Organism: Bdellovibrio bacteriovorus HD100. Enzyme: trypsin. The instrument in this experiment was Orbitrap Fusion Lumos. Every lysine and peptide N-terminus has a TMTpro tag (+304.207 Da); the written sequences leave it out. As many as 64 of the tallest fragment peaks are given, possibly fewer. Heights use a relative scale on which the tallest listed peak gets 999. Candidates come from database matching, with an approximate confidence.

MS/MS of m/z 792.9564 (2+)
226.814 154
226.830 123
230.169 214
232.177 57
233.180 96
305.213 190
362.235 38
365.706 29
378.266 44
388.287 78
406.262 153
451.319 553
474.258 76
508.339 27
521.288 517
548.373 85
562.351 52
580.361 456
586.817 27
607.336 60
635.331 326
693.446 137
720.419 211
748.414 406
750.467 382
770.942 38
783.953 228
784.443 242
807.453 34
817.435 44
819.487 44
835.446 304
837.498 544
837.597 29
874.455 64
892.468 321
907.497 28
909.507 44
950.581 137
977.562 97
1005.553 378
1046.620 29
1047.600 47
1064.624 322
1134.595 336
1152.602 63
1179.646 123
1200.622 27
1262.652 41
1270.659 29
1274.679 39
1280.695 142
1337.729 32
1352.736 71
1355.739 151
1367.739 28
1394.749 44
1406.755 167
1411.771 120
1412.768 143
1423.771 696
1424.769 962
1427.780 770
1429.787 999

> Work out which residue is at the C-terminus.
It is lysine (K).

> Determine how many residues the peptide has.
9 residues long.

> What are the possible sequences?
1) TDNLSGIEK - very strong

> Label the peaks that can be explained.
305.213 intact tag, 378.266 a1, 406.262 b1, 451.319 y1, 521.288 b2, 562.351 y2-H2O, 580.361 y2, 607.336 a3, 635.331 b3, 693.446 y3, 720.419 a4, 748.414 b4, 750.467 y4, 783.953 precursor-H2O^2, 784.443 precursor-NH3^2, 807.453 a5, 817.435 b5-H2O, 819.487 y5-H2O, 835.446 b5, 837.498 y5, 874.455 b6-H2O, 892.468 b6, 950.581 y6, 977.562 a7, 1005.553 b7, 1046.620 y7-H2O, 1047.600 y7-NH3, 1064.624 y7, 1134.595 b8, 1179.646 y8